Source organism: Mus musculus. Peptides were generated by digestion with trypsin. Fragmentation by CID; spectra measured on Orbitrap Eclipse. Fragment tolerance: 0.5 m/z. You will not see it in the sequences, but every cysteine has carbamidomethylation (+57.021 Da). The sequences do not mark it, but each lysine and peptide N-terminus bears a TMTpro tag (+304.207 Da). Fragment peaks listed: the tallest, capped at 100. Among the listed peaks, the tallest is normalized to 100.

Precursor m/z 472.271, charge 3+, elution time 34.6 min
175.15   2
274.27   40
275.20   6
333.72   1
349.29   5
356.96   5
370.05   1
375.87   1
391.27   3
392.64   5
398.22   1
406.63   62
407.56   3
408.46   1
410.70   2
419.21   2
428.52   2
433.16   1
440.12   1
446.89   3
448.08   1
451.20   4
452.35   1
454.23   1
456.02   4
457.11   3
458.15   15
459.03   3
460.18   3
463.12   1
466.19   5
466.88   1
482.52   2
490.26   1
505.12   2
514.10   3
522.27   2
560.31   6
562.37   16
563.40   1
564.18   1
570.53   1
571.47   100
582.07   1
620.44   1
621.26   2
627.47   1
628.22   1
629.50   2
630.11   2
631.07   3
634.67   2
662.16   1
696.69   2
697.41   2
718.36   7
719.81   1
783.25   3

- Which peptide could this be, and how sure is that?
  #1 ALAHSELDVR (confidence 0.99)

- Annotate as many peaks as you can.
  175.15 -> y1; 274.27 -> y2; 349.29 -> b4(2+); 392.64 -> b5(2+); 560.31 -> b3; 562.37 -> b8-18(2+); 571.47 -> b8(2+); 697.41 -> b4; 718.36 -> y6